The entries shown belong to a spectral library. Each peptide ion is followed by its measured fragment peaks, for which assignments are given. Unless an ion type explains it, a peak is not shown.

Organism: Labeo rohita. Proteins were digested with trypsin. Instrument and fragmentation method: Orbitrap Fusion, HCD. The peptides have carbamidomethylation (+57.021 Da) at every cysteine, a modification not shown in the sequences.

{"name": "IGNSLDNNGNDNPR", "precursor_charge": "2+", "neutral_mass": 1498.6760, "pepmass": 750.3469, "peaks": [[171.112, 11, "b(2)"], [175.117, 10, "y(1)"], [202.081, 8, "internal NS"], [241.091, 10, "internal GNS-H2O"], [259.102, 12, "internal GNS"], [272.170, 45, "y(2)"], [285.154, 16, "b(3)"], [354.175, 17, "b(4)-H2O"], [372.185, 15, "b(4)"], [386.212, 31, "y(3)"], [501.237, 11, "y(4)"], [672.300, 35, "y(6)"], [786.342, 32, "y(7)"], [883.362, 11, "y(8)-NH3"], [900.383, 52, "y(8)"], [998.389, 11, "y(9)-NH3"], [1015.409, 100, "y(9)"], [1128.490, 36, "y(10)"], [1215.524, 28, "y(11)"], [1386.590, 9, "y(13)"]]}
ID confidence: 0.99

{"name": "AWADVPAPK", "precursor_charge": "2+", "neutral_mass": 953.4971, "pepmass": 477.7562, "peaks": [[129.101, 16, "y(1)-H2O"], [147.112, 17, "y(1)"], [159.091, 17, "imm. W"], [226.153, 9, "y(2)-H2O"], [230.127, 71, "a(2)"], [244.164, 77, "y(2)"], [258.122, 46, "b(2)"], [286.139, 9, "internal ADV"], [412.253, 68, "y(4)"], [433.722, 12, "y(8)-NH3(2+)"], [511.320, 34, "y(5)"], [626.345, 19, "y(6)"], [697.381, 100, "y(7)"]]}
ID confidence: 0.99

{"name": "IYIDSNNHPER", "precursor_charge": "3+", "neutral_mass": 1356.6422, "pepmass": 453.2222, "peaks": [[110.070, 11, "imm. H"], [136.074, 100, "imm. Y"], [175.118, 26, "y(1)"], [201.122, 6, "internal ID-CO"], [229.117, 9, "internal ID"], [249.158, 80, "a(2)"], [277.153, 14, "b(2)"], [384.186, 7, "y(3)-NH3"], [401.212, 65, "y(3)"], [418.683, 6, "y(7)-NH3(2+)"], [427.197, 22, "y(7)(2+)"], [475.704, 4, "y(8)-H2O(2+)"], [476.198, 10, "y(8)-NH3(2+)"], [484.711, 25, "y(8)(2+)"], [532.741, 7, "y(9)-NH3(2+)"], [538.271, 17, "y(4)"], [541.253, 16, "y(9)(2+)"], [652.314, 9, "y(5)"], [766.357, 8, "y(6)"], [836.364, 5, "y(7)-NH3"], [853.388, 26, "y(7)"], [951.391, 11, "y(8)-NH3"], [968.415, 49, "y(8)"], [1081.495, 5, "y(9)"]]}
ID confidence: 0.99